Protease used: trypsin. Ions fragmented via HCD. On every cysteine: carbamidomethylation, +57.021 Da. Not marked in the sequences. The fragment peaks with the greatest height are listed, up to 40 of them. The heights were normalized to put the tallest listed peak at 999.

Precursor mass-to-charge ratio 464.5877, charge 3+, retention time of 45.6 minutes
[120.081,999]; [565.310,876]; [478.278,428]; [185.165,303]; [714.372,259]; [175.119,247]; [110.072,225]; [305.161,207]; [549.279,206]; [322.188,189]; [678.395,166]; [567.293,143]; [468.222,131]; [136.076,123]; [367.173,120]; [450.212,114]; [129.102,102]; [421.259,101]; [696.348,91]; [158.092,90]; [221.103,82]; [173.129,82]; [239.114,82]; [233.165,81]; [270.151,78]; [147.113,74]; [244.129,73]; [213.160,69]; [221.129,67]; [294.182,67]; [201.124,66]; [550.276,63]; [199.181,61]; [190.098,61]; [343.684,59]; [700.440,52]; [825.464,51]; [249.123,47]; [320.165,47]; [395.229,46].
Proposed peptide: TQHTVFLSGVFR, 98%
Formula: C64H98N18O17
Calculated mass: 1390.7357 Da
Intensity explained: 74%
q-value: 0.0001
Measured neutral mass: 1390.741 Da
Order not fixed by the main ion series: T1-H3
Interpreted peaks: 175.119 [y1]; 322.188 [y2]; 421.259 [y3]; 478.278 [y4]; 565.310 [y5]; 678.395 [y6]; 825.464 [y7]; 367.173 [b3]; 468.222 [b4]; 567.293 [b5]; 158.092 [y1-NH3]; 305.161 [y2-NH3]; 450.212 [b4-H2O]; 549.279 [b5-H2O]; 696.348 [b6-H2O]; 173.129 [internal-TV-CO]; 201.124 [internal-TV]; 221.103 [internal-HT-H2O]; 239.114 [internal-HT]; 244.129 [internal-SGV]; 110.072 [immonium H]; 120.081 [immonium F]